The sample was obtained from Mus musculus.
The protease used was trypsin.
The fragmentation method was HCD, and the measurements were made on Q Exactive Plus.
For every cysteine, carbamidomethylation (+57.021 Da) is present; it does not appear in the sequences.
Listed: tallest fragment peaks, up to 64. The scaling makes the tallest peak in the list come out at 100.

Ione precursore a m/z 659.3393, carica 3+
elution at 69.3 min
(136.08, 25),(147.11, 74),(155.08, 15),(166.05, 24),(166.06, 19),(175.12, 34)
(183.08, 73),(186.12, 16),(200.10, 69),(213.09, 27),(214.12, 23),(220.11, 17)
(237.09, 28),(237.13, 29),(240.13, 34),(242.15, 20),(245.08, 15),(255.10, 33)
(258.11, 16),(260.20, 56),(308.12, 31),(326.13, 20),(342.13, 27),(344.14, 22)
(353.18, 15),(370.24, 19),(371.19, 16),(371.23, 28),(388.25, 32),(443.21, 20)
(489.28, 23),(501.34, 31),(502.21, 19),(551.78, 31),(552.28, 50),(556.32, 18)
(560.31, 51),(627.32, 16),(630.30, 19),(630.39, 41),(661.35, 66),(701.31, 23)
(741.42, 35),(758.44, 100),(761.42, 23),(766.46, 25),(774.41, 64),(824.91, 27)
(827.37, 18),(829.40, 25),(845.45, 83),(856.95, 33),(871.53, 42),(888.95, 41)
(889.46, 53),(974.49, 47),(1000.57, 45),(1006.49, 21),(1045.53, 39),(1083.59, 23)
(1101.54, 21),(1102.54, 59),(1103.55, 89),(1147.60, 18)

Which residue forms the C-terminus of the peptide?
K, that is, lysine.

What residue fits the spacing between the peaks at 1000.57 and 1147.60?
The match is methionine (M) with oxidation: gap 147.03, residue mass 147.04.

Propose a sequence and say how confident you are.
AQKDEEKM[Oxidation]EIQEIQLK, almost certain

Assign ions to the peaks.
m/z 147.11: y_1 +K
m/z 260.20: y_2 +L
m/z 388.25: y_3 +Q
m/z 501.34: y_4 +I
m/z 758.44: y_6 +QE
m/z 871.53: y_7 +I
m/z 1000.57: y_8 +E
m/z 1147.60: y_9 +M[Oxidation]
m/z 824.91: y_13^2
m/z 888.95: y_14^2 +K
m/z 200.10: b_2 +AQ
m/z 701.31: b_6
m/z 829.40: b_7 +K
m/z 370.24: y_3-18
m/z 371.23: y_3-17
m/z 741.42: y_6-17
m/z 856.95: y_14-64^2
m/z 183.08: b_2-17
m/z 353.18: internal-EIQ-18
m/z 371.19: internal-EIQ
m/z 502.21: internal-KDEE
m/z 889.46: y_14^2 M+1

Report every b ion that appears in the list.
b2, b6 and b7.